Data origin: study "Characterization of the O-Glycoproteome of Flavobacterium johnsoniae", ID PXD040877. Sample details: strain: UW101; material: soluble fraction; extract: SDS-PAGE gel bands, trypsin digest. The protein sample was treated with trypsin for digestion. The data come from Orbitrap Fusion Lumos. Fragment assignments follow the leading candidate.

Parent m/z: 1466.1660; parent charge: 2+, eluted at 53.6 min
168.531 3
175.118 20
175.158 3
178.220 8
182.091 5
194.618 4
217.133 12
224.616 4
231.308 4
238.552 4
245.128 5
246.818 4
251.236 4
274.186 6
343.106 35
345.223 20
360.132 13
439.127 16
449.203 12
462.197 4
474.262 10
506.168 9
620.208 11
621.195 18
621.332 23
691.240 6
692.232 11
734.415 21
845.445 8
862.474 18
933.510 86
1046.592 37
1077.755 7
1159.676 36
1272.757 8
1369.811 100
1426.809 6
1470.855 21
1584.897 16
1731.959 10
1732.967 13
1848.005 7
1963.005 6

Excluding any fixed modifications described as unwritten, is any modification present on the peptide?
Yes, it carries carbamidomethylation on C3 and oxidation on M7.

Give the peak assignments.
175.118: y1+ | 182.091: b2-H2O+ | 274.186: y2+ | 343.106: b3-NH3+ | 345.223: y3+ | 360.132: b3+ | 439.127: int C[Carbamidomethyl]YD | 474.262: y4+ | 506.168: b4-NH3+ | 620.208: b5-H2O+ | 621.195: b5-NH3+ | 621.332: y5+ | 691.240: b6-H2O+ | 692.232: b6-NH3+ | 734.415: y6+ | 845.445: y7-NH3+ | 862.474: y7+ | 933.510: y8+ | 1046.592: y9+ | 1159.676: y10+ | 1272.757: y11+ | 1369.811: y12+ | 1470.855: y13+ | 1584.897: y14+ | 1731.959: y15+ | 1732.967: y15+ M+1

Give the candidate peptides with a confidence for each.
QAC[Carbamidomethyl]YDAM[Oxidation]NDDFNTPILIAQLFEAVR - 0.90

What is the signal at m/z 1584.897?
For m/z 1584.897, the assignment is y14+: the last 14 residues (NTPILIAQLFEAVR), charge 1+.